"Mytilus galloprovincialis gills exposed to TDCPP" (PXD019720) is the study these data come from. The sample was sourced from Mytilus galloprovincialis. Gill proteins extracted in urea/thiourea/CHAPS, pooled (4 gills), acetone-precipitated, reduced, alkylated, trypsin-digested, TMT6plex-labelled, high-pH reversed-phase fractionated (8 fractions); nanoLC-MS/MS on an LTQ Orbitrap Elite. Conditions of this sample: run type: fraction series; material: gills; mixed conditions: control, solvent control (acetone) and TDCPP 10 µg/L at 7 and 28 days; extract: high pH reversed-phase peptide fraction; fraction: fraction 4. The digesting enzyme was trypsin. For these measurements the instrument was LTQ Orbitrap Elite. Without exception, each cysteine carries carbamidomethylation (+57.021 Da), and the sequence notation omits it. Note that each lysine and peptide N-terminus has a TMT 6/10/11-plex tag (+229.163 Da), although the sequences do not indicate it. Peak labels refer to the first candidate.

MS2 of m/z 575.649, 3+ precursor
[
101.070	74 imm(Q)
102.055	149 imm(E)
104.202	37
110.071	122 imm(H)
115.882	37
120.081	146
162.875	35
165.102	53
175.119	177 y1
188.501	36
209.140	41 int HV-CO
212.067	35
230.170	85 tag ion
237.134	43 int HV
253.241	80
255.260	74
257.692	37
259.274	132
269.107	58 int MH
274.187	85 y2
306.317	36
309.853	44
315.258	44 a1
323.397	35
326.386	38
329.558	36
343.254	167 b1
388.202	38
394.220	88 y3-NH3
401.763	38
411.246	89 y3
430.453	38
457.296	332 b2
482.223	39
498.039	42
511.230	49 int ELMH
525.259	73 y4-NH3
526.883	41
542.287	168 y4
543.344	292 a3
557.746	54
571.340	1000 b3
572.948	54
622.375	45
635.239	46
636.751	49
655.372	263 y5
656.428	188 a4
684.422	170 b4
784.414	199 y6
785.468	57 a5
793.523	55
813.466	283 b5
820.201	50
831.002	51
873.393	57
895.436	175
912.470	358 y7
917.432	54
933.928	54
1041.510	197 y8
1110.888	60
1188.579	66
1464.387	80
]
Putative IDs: {"INNLEQELMHVR": "99%"}
Modified residues: only the fixed ones
Molecular formula: C71[13C]4H126N21[15N]O22S
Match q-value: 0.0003
From protein: LTD domain-containing protein (MGAL_10B025541, A0A8B6BUK4)
Protein positions: 346-357
Species: Mytilus galloprovincialis